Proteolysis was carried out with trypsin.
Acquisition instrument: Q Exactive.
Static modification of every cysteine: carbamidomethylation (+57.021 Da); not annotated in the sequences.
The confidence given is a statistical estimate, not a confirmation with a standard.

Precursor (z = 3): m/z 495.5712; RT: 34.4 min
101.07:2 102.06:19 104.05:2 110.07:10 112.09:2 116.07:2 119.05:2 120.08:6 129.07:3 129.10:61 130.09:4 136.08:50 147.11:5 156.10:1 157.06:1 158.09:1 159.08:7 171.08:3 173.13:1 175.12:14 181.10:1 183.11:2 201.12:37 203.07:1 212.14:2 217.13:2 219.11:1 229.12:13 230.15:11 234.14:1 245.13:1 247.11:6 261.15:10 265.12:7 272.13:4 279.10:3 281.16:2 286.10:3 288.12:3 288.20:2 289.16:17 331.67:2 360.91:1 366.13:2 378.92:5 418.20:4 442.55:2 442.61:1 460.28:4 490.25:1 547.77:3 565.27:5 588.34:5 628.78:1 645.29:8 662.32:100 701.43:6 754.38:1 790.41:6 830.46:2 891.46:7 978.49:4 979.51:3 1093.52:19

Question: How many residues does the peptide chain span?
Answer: 12 residues in total.

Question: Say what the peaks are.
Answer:
175.12 y1+ +R
289.16 y2+ +N
418.20 y3+ +E
565.27 y4+ +F
662.32 y5+ +P
331.67 y5++
790.41 y6+ +K
891.46 y7+ +T
978.49 y8+ +S
1093.52 y9+ +D
229.12 b2+ +VE
158.09 y1-NH3+
272.13 y2-NH3+
645.29 y5-NH3+
201.12 a2+
203.07 internal DS
212.14 internal TK-H2O
217.13 internal PF-CO
230.15 internal TK
245.13 internal PF
279.10 internal YD
366.13 internal YDS
102.06 imm. E
112.09 imm. R-NH3
120.08 imm. F
136.08 imm. Y

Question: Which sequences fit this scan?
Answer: VEYDSTKPFENR
Confidence in the match: almost certain
Alternatives: none in contention
Another precursor seems to contribute: SAELQTAIR, 2+, precursor 494.77. Ions: b2+ 159.08, b3+ 288.12, y2+ 288.20, y4+ 460.28, y5+ 588.34, y6+ 701.43